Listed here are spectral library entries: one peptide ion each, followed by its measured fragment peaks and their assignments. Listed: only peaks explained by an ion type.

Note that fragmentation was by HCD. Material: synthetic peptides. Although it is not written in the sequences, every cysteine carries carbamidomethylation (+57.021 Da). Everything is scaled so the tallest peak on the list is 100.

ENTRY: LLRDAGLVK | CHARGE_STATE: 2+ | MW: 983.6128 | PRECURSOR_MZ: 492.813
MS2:
m/z = 129.1026, intensity = 30, ion = y1-18
m/z = 130.0866, intensity = 17, ion = y1-17
m/z = 147.1131, intensity = 79, ion = y1
m/z = 199.1806, intensity = 4, ion = a2
m/z = 228.1720, intensity = 3, ion = y2-18
m/z = 246.1819, intensity = 28, ion = y2
m/z = 370.2292, intensity = 8, ion = b7^2
m/z = 383.2752, intensity = 3, ion = b3
m/z = 416.2919, intensity = 3, ion = y4
m/z = 419.7600, intensity = 10, ion = b8^2
m/z = 483.8033, intensity = 25, ion = precursor-18^2
m/z = 484.3055, intensity = 34, ion = precursor-17^2
m/z = 487.3240, intensity = 50, ion = y5
m/z = 498.3029, intensity = 58, ion = b4
m/z = 602.3573, intensity = 4, ion = y6
m/z = 626.3696, intensity = 8, ion = b6
m/z = 711.4545, intensity = 4, ion = a7
m/z = 739.4463, intensity = 69, ion = b7
m/z = 741.4191, intensity = 3, ion = y7-17
m/z = 758.4601, intensity = 3, ion = y7
m/z = 810.5198, intensity = 11, ion = a8
m/z = 838.5150, intensity = 100, ion = b8
$$$$
Probability correct: 0.99